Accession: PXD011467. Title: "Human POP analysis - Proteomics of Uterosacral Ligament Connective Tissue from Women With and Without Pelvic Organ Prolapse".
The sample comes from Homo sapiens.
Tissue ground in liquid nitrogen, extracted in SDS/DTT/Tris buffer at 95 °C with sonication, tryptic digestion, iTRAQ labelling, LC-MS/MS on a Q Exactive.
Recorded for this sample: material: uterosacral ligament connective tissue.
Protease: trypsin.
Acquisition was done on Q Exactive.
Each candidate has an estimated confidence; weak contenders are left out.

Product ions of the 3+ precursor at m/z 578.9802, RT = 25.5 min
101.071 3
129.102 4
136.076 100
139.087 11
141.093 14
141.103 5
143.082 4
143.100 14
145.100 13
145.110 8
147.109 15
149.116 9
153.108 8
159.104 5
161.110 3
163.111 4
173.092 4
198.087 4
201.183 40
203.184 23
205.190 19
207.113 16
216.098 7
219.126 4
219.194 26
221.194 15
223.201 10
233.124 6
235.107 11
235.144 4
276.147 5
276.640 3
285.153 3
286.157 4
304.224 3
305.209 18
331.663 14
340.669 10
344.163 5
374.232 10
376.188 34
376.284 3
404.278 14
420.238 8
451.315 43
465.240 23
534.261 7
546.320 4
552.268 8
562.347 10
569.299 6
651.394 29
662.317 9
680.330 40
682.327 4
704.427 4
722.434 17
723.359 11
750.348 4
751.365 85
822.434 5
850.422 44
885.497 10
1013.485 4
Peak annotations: 101.071 (imm. Q) | 136.076 (imm. Y) | 198.087 (internal SQ-H2O) | 207.113 (internal YA-CO) | 216.098 (internal SQ) | 235.107 (internal YA) | 305.209 (tag ion) | 451.315 (y1) | 465.240 (b1) | 534.261 (b2-H2O) | 552.268 (b2) | 562.347 (y2-H2O) | 651.394 (y3) | 662.317 (b3-H2O) | 680.330 (b3) | 722.434 (y4) | 751.365 (b4) | 885.497 (y5)
Possible identities:
  (+304.21)-C(+57.02)SQAVYAAEK(+304.21) - very high
Modified residues: an iTRAQ 8-plex tag on the N-terminus, carbamidomethylation on C1 and an iTRAQ 8-plex tag on K10
Molecular formula: C61[13C]14H123N19[15N]2O23S
Monoisotopic mass: 1733.9232 Da
Share of listed intensity explained: 48%
Bond coverage: 8 of 9
Species: Homo sapiens
Measured neutral mass: 1733.919 Da